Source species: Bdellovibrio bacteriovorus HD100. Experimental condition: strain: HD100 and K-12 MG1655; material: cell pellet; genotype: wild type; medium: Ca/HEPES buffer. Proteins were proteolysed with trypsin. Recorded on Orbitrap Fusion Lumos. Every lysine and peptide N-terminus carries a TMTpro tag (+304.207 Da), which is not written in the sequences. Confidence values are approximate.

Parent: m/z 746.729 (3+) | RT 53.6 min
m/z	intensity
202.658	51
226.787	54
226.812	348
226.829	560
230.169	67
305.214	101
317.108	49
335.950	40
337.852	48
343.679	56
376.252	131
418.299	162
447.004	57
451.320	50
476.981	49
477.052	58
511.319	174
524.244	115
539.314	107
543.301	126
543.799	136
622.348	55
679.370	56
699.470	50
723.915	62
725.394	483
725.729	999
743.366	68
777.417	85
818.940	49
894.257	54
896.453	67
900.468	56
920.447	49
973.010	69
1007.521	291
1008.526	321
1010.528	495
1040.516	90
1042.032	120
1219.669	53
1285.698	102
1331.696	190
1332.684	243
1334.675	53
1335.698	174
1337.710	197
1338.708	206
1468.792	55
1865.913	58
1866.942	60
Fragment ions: y4 (524.244), y6 2+ (543.301), b1 (376.252), b2 (539.314), b4 (743.366), b3-CH4SO (622.348), b4-CH4SO (679.370), a2 (511.319), p-CH4SO 3+ (725.394), tag ion (305.214), y6 2+ isotope (543.799), p-CH4SO 3+ isotope (725.729)
Ranked matches:
* AYM(+15.99)GPVVDKEAYDR: 90%
Modifications: oxidation on M3
Intensity explained: 34%
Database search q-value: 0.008
From protein: L-glutamate gamma-semialdehyde dehydrogenase (putA, Q6MNK1)
Order not shown by the fragments: M3-G4, P5-D8, K9-E10, A11-R14